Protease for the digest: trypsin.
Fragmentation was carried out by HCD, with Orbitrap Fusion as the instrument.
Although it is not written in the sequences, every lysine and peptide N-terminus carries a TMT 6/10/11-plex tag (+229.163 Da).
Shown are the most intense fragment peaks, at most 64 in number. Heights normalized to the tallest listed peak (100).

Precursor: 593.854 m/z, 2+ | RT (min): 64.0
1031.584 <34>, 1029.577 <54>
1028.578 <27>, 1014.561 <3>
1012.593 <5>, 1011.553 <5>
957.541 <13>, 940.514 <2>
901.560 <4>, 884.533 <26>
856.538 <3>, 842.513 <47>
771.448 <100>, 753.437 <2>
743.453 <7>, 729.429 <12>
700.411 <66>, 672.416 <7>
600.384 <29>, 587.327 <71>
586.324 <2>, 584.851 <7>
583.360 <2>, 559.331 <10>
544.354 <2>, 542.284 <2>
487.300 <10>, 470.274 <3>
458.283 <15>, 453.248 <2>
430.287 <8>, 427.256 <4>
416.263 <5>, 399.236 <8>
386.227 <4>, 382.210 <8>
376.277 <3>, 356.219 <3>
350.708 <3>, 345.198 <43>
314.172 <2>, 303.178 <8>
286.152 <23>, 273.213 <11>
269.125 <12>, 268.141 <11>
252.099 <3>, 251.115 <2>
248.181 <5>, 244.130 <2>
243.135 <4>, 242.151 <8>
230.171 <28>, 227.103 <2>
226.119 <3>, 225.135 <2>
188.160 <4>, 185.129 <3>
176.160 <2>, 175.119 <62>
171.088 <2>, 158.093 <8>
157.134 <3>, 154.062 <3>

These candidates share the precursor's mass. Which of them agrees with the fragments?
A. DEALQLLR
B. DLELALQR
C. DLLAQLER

B: DLELALQR. b and y ions matched: 4 for A, 14 for B and 6 for C.

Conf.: confident
Explained peaks: 175.119 y_1, 303.178 y_2, 416.263 y_3, 487.300 y_4, 600.384 y_5, 729.429 y_6, 842.513 y_7, 345.198 b_1, 458.283 b_2, 587.327 b_3, 700.411 b_4, 771.448 b_5, 884.533 b_6, 1012.593 b_7, 158.093 y_1-NH3, 286.152 y_2-NH3, 399.236 y_3-NH3, 470.274 y_4-NH3, 583.360 y_5-NH3, 753.437 b_5-H2O, 430.287 a_2, 559.331 a_3, 672.416 a_4, 743.453 a_5, 856.538 a_6, 584.851 p-H2O²⁺, 157.134 int LA-CO, 185.129 int LA, 242.151 int LQ, 243.135 int LE, 314.172 int ELA, 356.219 int LEL, 427.256 int LELA, 230.171 tag ion